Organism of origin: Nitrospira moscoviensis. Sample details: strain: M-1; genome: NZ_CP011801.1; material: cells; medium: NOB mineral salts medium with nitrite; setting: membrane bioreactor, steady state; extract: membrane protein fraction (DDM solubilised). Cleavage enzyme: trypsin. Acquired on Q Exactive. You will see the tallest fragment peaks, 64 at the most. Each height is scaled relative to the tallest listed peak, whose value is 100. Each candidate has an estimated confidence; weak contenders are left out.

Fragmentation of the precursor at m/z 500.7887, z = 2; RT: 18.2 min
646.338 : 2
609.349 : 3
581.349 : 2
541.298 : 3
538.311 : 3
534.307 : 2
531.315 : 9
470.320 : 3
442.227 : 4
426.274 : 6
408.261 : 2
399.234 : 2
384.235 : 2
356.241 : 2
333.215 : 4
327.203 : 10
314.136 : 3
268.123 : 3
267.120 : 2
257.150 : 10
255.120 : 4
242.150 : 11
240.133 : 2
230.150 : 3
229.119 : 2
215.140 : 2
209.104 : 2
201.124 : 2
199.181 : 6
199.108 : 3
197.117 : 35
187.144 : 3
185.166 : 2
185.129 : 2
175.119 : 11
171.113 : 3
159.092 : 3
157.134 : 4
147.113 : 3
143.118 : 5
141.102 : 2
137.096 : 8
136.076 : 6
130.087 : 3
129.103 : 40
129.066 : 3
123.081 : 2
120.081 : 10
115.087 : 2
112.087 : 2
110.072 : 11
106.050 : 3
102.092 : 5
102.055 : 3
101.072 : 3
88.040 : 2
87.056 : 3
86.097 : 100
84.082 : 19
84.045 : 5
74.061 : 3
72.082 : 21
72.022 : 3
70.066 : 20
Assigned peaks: y1 +S 106.05, y3 +KV 333.22, y5 +PT 531.32, y6 +D 646.34, b2 +AG 129.07, b3 +I 242.15, y1-H2O 88.04, a2 101.07, int. DPT 314.14, int. PTK 327.20, int. PTKV 426.27, int. DPTK 442.23, imm P 70.07, imm V 72.08, imm T 74.06, imm K-NH3 84.08, imm L/I 86.10
Proposed peptides: {"AGIIDPTKVS": "55%", "another sequence or form": "45%"}
Measured neutral mass: 999.563 Da